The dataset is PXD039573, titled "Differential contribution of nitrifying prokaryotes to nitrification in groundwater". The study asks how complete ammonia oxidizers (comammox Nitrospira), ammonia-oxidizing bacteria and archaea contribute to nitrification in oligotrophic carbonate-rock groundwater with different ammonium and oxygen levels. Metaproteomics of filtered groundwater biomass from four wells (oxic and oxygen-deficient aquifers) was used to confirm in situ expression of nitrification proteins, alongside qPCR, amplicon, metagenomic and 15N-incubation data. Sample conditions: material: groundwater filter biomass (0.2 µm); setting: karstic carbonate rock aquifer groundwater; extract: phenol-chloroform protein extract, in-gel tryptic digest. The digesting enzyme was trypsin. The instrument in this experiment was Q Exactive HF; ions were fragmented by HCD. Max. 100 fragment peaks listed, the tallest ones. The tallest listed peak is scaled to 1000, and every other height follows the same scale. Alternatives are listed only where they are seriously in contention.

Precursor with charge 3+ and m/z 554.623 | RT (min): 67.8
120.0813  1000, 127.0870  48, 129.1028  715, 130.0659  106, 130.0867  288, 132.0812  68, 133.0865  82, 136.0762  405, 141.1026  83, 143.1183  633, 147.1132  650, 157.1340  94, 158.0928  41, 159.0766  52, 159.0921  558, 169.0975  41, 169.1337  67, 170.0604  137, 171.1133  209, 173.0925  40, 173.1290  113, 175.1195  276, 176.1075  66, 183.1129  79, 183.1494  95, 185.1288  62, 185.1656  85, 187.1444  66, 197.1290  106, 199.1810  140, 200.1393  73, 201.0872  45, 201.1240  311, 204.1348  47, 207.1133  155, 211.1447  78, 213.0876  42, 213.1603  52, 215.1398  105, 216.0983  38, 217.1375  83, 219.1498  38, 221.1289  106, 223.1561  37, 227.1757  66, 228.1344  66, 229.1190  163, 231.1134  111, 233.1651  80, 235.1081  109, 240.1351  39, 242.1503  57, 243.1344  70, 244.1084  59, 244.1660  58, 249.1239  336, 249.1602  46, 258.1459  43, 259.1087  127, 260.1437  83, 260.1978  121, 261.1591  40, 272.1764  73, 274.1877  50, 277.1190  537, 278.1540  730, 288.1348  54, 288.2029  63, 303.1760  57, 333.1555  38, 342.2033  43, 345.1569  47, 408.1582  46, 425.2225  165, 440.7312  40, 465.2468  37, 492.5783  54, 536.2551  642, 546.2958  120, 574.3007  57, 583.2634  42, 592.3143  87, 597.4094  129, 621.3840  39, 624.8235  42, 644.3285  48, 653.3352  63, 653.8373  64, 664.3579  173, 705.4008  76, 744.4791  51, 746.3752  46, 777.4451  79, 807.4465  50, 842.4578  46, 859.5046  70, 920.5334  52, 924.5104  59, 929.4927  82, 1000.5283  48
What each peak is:
m/z 147.1132: y1
m/z 260.1978: y2
m/z 592.3143: y5
m/z 705.4008: y6
m/z 842.4578: y7
m/z 929.4927: y8
m/z 465.2468: y8++
m/z 1000.5283: y9
m/z 574.3007: y10++
m/z 624.8235: y11++
m/z 653.3352: y12++
m/z 746.3752: y13++
m/z 171.1133: b2
m/z 129.1028: y1-H2O
m/z 130.0867: y1-NH3
m/z 644.3285: b6-H2O
m/z 143.1183: a2
m/z 345.1569: internal-WGT
m/z 120.0813: imm. F
m/z 159.0921: imm. W
m/z 653.8373: y12++ M+1
Peptide matches:
  AVWGTFASHISNMIK: firm
Modifications: none; Elemental formula: C76H116N20O20S; Theoretical neutral mass: 1660.8395 Da; Share of listed intensity explained: 36%; Bonds covered: 11 of 14